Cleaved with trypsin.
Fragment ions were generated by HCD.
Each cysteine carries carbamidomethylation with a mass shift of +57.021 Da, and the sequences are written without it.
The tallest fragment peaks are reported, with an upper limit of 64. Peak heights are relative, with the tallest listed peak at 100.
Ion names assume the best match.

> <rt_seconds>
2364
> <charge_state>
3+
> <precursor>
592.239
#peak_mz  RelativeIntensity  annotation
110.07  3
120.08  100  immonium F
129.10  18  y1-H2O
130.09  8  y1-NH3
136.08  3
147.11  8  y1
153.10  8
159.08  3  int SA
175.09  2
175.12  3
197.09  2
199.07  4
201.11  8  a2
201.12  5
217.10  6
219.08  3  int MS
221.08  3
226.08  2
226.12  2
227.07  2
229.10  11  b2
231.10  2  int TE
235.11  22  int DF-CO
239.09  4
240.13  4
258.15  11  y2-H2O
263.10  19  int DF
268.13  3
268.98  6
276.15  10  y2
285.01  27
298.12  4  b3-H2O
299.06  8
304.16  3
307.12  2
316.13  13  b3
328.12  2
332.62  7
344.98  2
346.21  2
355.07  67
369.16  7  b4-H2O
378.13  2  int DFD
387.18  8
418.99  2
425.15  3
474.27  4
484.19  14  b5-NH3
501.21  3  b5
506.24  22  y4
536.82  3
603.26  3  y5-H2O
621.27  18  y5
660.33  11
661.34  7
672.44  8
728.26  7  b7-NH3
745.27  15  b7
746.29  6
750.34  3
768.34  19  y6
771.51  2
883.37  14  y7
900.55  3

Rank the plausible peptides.
PMSANEDFDFDTEEK
Estimated confidence: 99%

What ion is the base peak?
It is immonium F at m/z 120.08: the immonium ion of phenylalanine.